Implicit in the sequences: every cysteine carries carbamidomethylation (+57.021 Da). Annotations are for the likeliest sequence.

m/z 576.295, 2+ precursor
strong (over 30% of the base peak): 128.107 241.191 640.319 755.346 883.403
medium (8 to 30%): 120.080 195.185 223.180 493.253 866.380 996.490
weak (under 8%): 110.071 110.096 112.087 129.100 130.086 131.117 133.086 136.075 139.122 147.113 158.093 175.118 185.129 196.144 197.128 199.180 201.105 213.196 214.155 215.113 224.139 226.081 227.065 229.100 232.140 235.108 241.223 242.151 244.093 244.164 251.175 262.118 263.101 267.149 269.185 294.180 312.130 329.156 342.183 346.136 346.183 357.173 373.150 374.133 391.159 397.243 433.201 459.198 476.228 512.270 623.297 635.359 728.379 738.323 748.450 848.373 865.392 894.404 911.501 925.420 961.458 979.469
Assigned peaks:
- R-NH3 immonium, 112.09
- F immonium, 120.08
- a1, 128.11
- y1-NH3, 158.09
- y1, 175.12
- int(LQ-CO), 214.16
- y2-NH3, 215.11
- y2, 232.14
- int(DF-CO), 235.11
- a2, 241.19
- int(LQ), 242.15
- int(QD), 244.09
- b2-H2O, 251.18
- int(FN), 262.12
- int(DF), 263.10
- b2, 269.19
- y3-NH3, 329.16
- y3, 346.18
- int(LQD), 357.17
- int(QDF), 391.16
- b3, 397.24
- y7-H2O²⁺, 433.20
- y4-NH3, 476.23
- y4, 493.25
- b4, 512.27
- y5-NH3, 623.30
- y5, 640.32
- y6-NH3, 738.32
- y6, 755.35
- y7-H2O, 865.39
- y7-NH3, 866.38
- y7, 883.40
- y8-NH3, 979.47
- y8, 996.49
Assignment: (ac)-LLQDFFNGR
Posterior probability: 85%
Alternative assignments: -
Modifications: acetylation on the N-terminus
Chemical formula: C53H78N14O15
Theoretical neutral mass: 1150.5771 Da
Intensity explained: 82%
From protein: Heat shock 70 kDa protein 1A (HSPA1A, P0DMV8)
Protein positions: 349-357
Organism: Homo sapiens
Order not shown by the fragments: none

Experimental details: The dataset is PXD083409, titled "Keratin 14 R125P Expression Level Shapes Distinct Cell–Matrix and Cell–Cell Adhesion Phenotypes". Organism(s): Homo sapiens. The sample: material: integrin adhesion complexes from keratinocytes; time: 72 h culture; extract: DTBP-crosslinked integrin adhesion complex isolation, in-gel trypsin digestion. Protease used: trypsin. Note that the instrument was Q Exactive HF.